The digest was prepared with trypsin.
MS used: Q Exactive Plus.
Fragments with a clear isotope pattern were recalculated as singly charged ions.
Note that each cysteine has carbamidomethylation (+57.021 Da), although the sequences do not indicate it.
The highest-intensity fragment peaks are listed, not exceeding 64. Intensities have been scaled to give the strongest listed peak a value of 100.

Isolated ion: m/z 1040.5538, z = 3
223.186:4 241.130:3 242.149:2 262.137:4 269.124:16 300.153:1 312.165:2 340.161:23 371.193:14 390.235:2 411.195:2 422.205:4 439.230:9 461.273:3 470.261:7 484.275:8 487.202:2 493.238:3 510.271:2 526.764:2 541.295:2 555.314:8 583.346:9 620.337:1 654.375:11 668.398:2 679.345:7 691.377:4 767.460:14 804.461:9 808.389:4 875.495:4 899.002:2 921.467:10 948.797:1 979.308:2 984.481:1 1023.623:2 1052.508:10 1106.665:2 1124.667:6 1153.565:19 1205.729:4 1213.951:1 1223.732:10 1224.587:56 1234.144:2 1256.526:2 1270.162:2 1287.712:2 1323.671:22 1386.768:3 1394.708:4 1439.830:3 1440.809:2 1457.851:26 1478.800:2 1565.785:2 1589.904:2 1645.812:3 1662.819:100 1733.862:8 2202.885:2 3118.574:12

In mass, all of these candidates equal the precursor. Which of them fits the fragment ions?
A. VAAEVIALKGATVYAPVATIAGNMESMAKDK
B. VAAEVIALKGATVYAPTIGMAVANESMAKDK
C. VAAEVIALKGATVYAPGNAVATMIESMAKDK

Answer: C (VAAEVIALKGATVYAPGNAVATMIESMAKDK).

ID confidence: 99%
Marked peaks: 242.149 [b3], 262.137 [y2], 269.124 [int(PGN)], 300.153 [int(AEV)], 340.161 [int(APGN)], 371.193 [b4], 390.235 [y3], 439.230 [int(PGNAV)], 461.273 [y4], 470.261 [b5], 510.271 [int(PGNAVA)], 526.764 [y9++], 583.346 [b6], 654.375 [b7], 679.345 [y6], 767.460 [b8], 808.389 [y7], 899.002 [b19++], 921.467 [y8], 1023.623 [b11], 1052.508 [y9], 1106.665 [b12-H2O], 1124.667 [b12], 1153.565 [y10], 1205.729 [b13-H2O], 1223.732 [b13], 1224.587 [y11], 1323.671 [y12], 1394.708 [y13], 1439.830 [b15-H2O], 1440.809 [b15-NH3], 1457.851 [b15], 1565.785 [y15], 1645.812 [y16-NH3], 1662.819 [y16], 1733.862 [y17]